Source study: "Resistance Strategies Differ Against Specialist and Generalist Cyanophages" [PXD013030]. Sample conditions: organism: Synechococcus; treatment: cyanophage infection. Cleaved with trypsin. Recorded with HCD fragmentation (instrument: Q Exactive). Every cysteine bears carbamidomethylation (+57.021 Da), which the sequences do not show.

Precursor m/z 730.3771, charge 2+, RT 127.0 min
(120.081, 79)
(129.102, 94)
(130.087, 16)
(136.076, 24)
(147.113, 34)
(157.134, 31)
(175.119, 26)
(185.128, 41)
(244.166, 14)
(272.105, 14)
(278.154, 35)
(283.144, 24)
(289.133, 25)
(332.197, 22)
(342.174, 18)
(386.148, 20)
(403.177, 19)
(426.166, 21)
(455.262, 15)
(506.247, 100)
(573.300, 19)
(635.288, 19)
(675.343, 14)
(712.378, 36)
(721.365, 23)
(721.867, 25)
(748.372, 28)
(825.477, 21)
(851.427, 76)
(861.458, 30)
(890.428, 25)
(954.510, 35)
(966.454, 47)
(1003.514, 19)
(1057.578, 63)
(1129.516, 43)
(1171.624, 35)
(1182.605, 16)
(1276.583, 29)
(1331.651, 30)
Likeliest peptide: KCNPVLLEPMMK (confident)
Calculated monoisotopic mass: 1458.7397 Da
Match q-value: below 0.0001
Observed mass: 1458.740 Da
Order taken from the database: P4-V5, P9-M10
Labelled peaks: y1-H2O at 129.102, y1-NH3 at 130.087, y1 at 147.113, b2-NH3 at 272.105, y2 at 278.154, b2 at 289.133, b3-NH3 at 386.148, b3 at 403.177, y4 at 506.247, y5 at 635.288, b6 at 712.378, parent-NH3++ at 721.867, y6 at 748.372, y7 at 861.458, b8 at 954.510, y9 at 1057.578, y10 at 1171.624, b10 at 1182.605, y11 at 1331.651